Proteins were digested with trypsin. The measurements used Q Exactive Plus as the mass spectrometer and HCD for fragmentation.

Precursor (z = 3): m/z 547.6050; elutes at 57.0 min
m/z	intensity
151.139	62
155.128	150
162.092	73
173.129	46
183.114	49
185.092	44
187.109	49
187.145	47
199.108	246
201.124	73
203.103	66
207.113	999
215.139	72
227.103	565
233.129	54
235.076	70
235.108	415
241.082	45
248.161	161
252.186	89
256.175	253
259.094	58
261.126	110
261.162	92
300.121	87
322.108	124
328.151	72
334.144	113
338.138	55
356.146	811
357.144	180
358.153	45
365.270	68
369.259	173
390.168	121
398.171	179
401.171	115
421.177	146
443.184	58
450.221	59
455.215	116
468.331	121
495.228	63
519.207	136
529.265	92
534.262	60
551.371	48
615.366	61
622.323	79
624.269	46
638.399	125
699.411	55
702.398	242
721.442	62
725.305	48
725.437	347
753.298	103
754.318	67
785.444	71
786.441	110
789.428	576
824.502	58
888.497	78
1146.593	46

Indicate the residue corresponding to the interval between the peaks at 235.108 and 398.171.
With a residue mass of 163.063, tyrosine (Y) matches the gap of 163.063.

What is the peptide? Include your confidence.
SFYPEEVSSM[Oxidation]VLTK[Label:13C(6)15N(2)] (confidence 99%)

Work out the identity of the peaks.
155.128 (y1), 207.113 (a2), 235.108 (b2), 256.175 (y2), 322.108 (int. SSM[Oxidation]), 334.144 (int. SM[Oxidation]V), 338.138 (int. PEE-H2O), 356.146 (int. PEE), 369.259 (y3), 390.168 (int. YPE), 398.171 (b3), 421.177 (int. VSSM[Oxidation]), 455.215 (int. PEEV), 468.331 (y4), 495.228 (b4), 615.366 (y5), 622.323 (y11²⁺), 624.269 (b5), 638.399 (y6-CH4SO), 702.398 (y6), 789.428 (y7), 824.502 (y8-CH4SO), 888.497 (y8), 1146.593 (y10)